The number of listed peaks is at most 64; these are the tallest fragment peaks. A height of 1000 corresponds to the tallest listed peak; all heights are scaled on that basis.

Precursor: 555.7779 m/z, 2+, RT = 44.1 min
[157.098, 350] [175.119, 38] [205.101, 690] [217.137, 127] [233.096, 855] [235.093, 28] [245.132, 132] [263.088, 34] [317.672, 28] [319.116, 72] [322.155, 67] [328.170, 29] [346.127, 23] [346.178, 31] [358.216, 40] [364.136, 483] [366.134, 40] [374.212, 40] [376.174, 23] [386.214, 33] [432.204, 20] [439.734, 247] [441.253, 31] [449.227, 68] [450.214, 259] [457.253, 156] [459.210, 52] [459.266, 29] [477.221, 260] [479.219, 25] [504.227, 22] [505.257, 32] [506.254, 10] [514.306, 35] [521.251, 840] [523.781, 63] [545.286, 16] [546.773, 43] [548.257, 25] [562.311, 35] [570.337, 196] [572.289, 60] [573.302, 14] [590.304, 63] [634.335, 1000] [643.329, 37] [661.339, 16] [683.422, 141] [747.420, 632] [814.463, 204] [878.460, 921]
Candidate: TMMLLAQM[Oxidation]R - confident, 99%
Modifications: oxidation on M8
Calculated mass: 1109.5395 Da
Precursor error: +1.5 ppm
Intensity explained: 92%
Bond coverage: 8 of 8
Protein's organism: Homo sapiens
Residues the ladder does not order: none
Marked peaks:
[157.098, 350](?) [175.119, 38](y1) [205.101, 690](a2) [217.137, 127](int(ML-CO)) [233.096, 855](b2) [235.093, 28](int(MM-CO)) [245.132, 132](int(ML)) [263.088, 34](int(MM)) [317.672, 28](y5^2) [319.116, 72](?) [322.155, 67](y2) [328.170, 29](?) [346.127, 23](b3-H2O) [346.178, 31](?) [358.216, 40](int(MLL)) [364.136, 483](b3) [366.134, 40](?) [374.212, 40](y6^2) [376.174, 23](int(MML)) [386.214, 33](y3-CH4SO) [432.204, 20](y3-H2O) [439.734, 247](y7^2) [441.253, 31](?) [449.227, 68](a4) [450.214, 259](y3) [457.253, 156](y4-CH4SO) [459.210, 52](b4-H2O) [459.266, 29](?) [477.221, 260](b4) [479.219, 25](?) [504.227, 22](y4-NH3) [505.257, 32](y8^2) [506.254, 10](?) [514.306, 35](?) [521.251, 840](y4) [523.781, 63](precursor-CH4SO^2) [545.286, 16](?) [546.773, 43](precursor-H2O^2) [548.257, 25](?) [562.311, 35](a5) [570.337, 196](y5-CH4SO) [572.289, 60](b5-H2O) [573.302, 14](?) [590.304, 63](b5) [634.335, 1000](y5) [643.329, 37](b6-H2O) [661.339, 16](b6) [683.422, 141](y6-CH4SO) [747.420, 632](y6) [814.463, 204](y7-CH4SO) [878.460, 921](y7)

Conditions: Species: Homo sapiens. Proteins were cut into peptides with trypsin. Spectra were acquired by HCD fragmentation.